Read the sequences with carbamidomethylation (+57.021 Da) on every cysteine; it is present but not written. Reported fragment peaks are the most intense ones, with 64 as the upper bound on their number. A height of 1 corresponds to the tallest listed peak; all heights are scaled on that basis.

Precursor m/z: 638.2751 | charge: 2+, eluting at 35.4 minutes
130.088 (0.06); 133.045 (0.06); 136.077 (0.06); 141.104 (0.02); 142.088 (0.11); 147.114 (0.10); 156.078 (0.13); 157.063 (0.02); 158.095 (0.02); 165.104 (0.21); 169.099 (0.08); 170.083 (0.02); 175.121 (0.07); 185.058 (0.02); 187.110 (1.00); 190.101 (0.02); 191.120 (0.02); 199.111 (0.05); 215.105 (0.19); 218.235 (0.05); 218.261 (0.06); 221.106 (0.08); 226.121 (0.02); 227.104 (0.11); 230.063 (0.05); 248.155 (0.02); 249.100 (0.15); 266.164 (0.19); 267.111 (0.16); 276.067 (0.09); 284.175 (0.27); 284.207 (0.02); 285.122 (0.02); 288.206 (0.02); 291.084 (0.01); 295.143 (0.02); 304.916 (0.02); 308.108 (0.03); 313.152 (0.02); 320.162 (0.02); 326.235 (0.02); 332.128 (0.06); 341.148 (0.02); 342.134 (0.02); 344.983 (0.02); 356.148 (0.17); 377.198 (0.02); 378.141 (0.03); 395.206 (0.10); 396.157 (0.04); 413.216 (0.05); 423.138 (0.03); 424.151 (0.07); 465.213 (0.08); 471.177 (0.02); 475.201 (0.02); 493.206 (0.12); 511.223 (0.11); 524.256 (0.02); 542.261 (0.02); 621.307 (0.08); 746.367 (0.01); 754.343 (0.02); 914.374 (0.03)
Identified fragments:
147.114 → y1
284.175 → y2
413.216 → y3
542.261 → y4
320.162 → y5^2
754.343 → y6
914.374 → y7
215.105 → b2
130.088 → y1-NH3
266.164 → y2-H2O
395.206 → y3-H2O
524.256 → y4-H2O
621.307 → y5-H2O
187.110 → a2
199.111 → internal PE-CO
227.104 → internal PE
249.100 → internal EH-H2O
267.111 → internal EH
276.067 → internal CD
308.108 → internal FC
342.134 → internal DPE
356.148 → internal PEE
378.141 → internal EEH-H2O
396.157 → internal EEH
423.138 → internal FCD
471.177 → internal DPEE
493.206 → internal PEEH
133.045 → immonium C(cam)
ID: DVFCDPEEHK (0.99)
Formula: C54H78N14O20S
Monoisotopic mass: 1274.5238 Da
Protein: Opticin (OPTC, Q9UBM4)
Protein positions: 286-295

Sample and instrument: The sample was sourced from Homo sapiens. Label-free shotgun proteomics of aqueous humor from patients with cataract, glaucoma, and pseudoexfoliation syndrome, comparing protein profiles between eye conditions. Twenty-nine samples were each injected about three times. Proteins were digested with trypsin. Dissociation method: HCD.